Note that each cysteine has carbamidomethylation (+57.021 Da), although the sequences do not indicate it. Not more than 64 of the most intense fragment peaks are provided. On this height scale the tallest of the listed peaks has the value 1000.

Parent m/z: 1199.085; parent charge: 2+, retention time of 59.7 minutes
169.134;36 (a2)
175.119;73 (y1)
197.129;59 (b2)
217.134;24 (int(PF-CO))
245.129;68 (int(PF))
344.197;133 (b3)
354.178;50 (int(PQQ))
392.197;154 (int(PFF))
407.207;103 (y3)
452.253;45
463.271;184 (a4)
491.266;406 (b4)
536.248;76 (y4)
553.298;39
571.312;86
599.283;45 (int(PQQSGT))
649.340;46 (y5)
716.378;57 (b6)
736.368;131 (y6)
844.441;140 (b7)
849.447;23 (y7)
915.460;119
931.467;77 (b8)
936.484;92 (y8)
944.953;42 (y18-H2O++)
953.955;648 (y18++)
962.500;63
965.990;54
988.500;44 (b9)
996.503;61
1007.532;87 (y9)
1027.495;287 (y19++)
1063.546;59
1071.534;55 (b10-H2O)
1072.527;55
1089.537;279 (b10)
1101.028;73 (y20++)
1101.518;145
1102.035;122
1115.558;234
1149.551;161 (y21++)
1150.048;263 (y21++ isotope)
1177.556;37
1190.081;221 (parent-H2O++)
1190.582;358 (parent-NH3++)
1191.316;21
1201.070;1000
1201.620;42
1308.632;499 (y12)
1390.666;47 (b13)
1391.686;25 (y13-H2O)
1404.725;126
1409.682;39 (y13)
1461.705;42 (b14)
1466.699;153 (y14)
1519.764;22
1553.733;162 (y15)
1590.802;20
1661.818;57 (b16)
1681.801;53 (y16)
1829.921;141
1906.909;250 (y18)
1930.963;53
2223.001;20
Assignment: VPFFPQQSGTPGM[Oxidation]ASLSLETMR
ID confidence: 0.99
Formula: C105H165N27O33S2; Theoretical neutral mass: 2396.1505 Da; Intensity explained: 69%; Bond coverage: 17 of 21; Protein: Ameloblastin (AMBN, Q9NP70)

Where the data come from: Source organism: Homo sapiens. Tandem mass spectra were obtained by HCD.